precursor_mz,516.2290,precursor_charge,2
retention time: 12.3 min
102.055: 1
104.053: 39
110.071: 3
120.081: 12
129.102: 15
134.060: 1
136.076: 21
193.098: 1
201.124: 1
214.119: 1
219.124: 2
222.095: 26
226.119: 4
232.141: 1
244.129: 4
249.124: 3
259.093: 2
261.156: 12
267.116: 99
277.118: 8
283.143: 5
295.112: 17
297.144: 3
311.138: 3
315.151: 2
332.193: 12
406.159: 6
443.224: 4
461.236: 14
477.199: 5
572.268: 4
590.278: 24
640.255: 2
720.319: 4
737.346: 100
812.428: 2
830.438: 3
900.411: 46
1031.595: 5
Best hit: MYFEEANK
ID confidence: 99%
Also possible: none found
Modified residues: none; Theoretical neutral mass: 1030.4430 Da; Intensity explained: 89%; Bond coverage: 6 of 7; Neutral mass: 1030.443 Da
Peak labels: {"y6": 737.346, "a2": 267.116, "y7": 900.411, "imm(M)": 104.053, "y5": 590.278, "imm(Y)": 136.076, "b2": 295.112, "y1-H2O": 129.102, "y4": 461.236, "y3": 332.193, "imm(F)": 120.081, "y2": 261.156, "internal FE": 277.118, "internal FEE": 406.159, "internal FEEA": 477.199, "internal YF-CO": 283.143, "y5-H2O": 572.268, "y4-H2O": 443.224, "y6-NH3": 720.319, "y2-NH3": 244.129, "internal FE-CO": 249.124, "internal YF": 311.138, "internal EE": 259.093, "imm(E)": 102.055}

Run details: The digesting enzyme was trypsin.